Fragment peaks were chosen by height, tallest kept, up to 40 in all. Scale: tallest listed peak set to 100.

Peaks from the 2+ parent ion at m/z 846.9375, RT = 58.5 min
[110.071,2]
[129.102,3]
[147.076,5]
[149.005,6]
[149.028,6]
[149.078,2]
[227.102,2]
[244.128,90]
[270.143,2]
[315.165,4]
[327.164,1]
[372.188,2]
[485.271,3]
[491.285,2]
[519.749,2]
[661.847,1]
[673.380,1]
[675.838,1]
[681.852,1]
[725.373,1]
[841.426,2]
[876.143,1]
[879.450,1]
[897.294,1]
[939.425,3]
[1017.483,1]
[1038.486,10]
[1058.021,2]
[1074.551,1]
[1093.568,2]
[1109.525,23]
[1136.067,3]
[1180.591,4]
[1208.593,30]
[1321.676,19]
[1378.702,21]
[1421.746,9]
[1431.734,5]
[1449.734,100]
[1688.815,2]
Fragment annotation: 147.076 (y1 +Q); 244.128 (y2 +P); 315.165 (y3 +A); 372.188 (y4 +G); 485.271 (y5 +L); 939.425 (b7); 1038.486 (b8 +V); 519.749 (b8²⁺); 1109.525 (b9 +A); 1208.593 (b10 +V); 1321.676 (b11 +L); 1378.702 (b12 +G); 1449.734 (b13 +A); 725.373 (b13²⁺); 227.102 (y2-NH3); 1431.734 (b13-H2O); 1421.746 (a13); 110.071 (imm. H)
Rank 1: [+42.0106]-MIKEEHEVAVLGAPQ, probability 0.95
Molecular formula: C74H121N19O24S
Calculated monoisotopic mass: 1691.8553 Da
Explained intensity: 88%
Bond coverage: 8 of 14
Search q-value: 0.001

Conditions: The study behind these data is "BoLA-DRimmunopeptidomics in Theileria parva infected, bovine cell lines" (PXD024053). This one is from Bos taurus. Cell lysis, BoLA-I depletion then BoLA-DR immunoaffinity capture (ILA-21), acid elution, RP-HPLC fractionation with odd/even pooling; nanoLC-MS/MS on PepMap C18, HCD top20 on Orbitrap Fusion Lumos or Q Exactive HF-X. No digest: the peptides were measured without adding a protease.